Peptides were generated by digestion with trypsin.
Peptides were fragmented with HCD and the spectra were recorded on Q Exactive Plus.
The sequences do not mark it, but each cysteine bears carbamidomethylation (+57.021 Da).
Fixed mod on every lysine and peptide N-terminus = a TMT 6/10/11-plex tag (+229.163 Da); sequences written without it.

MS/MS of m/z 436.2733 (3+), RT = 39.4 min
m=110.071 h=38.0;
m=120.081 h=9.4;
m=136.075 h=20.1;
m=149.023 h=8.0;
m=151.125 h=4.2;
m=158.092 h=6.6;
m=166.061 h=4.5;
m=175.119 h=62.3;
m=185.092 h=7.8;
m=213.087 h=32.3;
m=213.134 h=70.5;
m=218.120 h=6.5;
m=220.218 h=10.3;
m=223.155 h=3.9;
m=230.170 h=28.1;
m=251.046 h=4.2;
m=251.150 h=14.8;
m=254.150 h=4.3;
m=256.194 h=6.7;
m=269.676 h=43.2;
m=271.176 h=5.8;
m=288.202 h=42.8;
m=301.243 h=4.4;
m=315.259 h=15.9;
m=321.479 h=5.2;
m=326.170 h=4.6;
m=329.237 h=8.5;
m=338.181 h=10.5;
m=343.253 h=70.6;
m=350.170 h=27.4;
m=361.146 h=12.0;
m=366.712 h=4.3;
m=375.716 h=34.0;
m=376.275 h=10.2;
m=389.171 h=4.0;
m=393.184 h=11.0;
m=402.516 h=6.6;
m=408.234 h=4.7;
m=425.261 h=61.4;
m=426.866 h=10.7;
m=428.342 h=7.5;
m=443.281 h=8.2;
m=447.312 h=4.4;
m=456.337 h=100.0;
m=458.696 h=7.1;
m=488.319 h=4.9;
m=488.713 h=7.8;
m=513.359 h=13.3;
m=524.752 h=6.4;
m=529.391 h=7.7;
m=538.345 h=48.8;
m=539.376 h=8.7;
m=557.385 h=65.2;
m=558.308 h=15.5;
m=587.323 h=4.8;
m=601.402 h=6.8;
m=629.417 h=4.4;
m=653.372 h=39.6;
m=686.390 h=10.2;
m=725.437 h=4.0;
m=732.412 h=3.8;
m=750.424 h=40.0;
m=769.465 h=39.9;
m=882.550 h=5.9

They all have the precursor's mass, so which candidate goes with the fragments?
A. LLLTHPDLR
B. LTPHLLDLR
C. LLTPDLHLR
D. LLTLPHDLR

Answer: C

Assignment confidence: secure
Marked peaks: Imm-H (110.07), y1-NH3 (158.09), y1 (175.12), PD-CO internal (185.09), PD internal (213.09), y3^2 (213.13), LH-CO internal (223.16), whole tag (230.17), LH internal (251.15), y4^2 (269.68), y2-NH3 (271.18), y2 (288.20), a1 (315.26), PDL internal (326.17), b1 (343.25), y6-H2O^2 (366.71), y6^2 (375.72), y3-NH3 (408.23), y3 (425.26), a2 (428.34), b2 (456.34), a3 (529.39), y4 (538.35), b3-H2O (539.38), b3 (557.39), y5 (653.37), y6-H2O (732.41), y6 (750.42), b5 (769.47), b6 (882.55)